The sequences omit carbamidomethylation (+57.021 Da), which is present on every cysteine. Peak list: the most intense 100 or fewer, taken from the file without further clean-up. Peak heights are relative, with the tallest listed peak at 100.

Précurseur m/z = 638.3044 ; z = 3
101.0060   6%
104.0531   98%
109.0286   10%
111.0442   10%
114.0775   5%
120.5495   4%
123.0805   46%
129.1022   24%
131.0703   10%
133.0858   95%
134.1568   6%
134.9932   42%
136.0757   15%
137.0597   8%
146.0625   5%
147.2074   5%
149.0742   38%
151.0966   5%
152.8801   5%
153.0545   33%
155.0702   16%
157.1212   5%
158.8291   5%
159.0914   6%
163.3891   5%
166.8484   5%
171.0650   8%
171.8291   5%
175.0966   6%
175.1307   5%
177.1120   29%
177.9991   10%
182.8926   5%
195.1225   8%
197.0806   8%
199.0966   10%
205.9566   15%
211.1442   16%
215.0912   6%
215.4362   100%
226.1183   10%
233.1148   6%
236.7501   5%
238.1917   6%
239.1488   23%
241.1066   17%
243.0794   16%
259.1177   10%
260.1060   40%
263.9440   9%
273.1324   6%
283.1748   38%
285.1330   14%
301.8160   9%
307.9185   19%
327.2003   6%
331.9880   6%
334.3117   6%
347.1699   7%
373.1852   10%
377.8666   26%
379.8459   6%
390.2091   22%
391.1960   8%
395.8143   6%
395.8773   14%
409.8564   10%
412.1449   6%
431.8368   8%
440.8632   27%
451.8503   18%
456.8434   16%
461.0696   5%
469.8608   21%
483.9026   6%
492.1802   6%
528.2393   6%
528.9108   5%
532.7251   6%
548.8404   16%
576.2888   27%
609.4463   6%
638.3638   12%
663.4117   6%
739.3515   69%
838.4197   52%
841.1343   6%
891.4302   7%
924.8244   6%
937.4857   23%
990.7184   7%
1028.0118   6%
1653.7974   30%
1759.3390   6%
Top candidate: MQANDSSNKVVYWGTGR
Estimated probability: 0.90
Other possibilities: none close
Calculated mass: 1911.8897 Da
Precursor error: +0.8 ppm
Matched intensity: 28%
Observed mass: 1911.891 Da
Ions assigned:
mz,ion
104.0531,M immonium
136.0757,Y immonium
159.0914,W immonium
243.0794,b2-NH3
260.1060,b2
373.1852,y4-NH3
390.2091,y4
576.2888,y5
739.3515,y6
838.4197,y7
891.4302,y16²⁺
937.4857,y8
1653.7974,y15

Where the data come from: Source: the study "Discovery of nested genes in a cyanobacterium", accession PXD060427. The sample analysed here came from Synechocystis sp. PCC 6803. Sample conditions: strain: PCC 6803; material: cells; genotype: wild type with plasmid pVZ322S expressing Slr1079-3xFLAG; treatment: bait: Slr1079-3xFLAG; time: 24 h after rhamnose induction; medium: CD medium (high-density cultivation); extract: anti-FLAG co-immunoprecipitation eluate. Proteins were subjected to digestion with trypsin. Instrument used: Q Exactive HF. Peaks come from MaxQuant's processed lists, in which most multiply charged fragments are given as 1+.